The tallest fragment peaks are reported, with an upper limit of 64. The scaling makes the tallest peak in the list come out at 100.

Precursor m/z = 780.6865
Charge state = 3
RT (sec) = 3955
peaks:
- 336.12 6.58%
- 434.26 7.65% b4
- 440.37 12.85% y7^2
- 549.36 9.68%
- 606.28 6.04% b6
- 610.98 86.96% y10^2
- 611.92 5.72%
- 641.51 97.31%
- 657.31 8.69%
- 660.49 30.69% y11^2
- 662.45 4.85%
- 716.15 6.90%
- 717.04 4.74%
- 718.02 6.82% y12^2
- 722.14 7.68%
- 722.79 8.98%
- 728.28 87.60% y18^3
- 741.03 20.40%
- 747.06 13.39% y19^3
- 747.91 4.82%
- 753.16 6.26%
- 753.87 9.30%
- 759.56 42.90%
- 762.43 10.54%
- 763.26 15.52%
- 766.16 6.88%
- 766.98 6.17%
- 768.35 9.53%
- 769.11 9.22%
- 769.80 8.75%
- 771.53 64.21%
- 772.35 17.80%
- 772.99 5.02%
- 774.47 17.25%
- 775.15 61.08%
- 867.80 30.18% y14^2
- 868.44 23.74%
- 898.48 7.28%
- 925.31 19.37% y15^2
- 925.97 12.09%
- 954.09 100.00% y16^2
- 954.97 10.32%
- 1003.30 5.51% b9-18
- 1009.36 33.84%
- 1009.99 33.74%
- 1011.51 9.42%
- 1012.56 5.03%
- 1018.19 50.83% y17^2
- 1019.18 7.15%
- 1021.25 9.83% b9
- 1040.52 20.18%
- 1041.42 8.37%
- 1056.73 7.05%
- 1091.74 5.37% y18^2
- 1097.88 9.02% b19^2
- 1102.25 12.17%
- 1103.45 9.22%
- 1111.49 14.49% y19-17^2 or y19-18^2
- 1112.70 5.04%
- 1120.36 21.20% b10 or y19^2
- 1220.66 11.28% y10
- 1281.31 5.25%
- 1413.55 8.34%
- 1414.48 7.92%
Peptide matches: {"TGM[Oxidation]QGDWNDVPEDIKNTFEK": 0.99}
Chemical formula: C100H150N26O37S
Theoretical neutral mass: 2339.0376 Da
Explained intensity: 43%
Cleavages seen: 11 of 19
Protein match: Fe-S cluster assembly protein SufB (SAMN02745229_02505, A0A1M5ZP73)
Order not fixed by the main ion series: W7-N8, P11-D13, I14-E19

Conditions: Experimental condition: medium: YCFA medium. Cleavage enzyme: trypsin. The method of fragmentation was CID. Fragment m/z values are accurate only to about 0.5.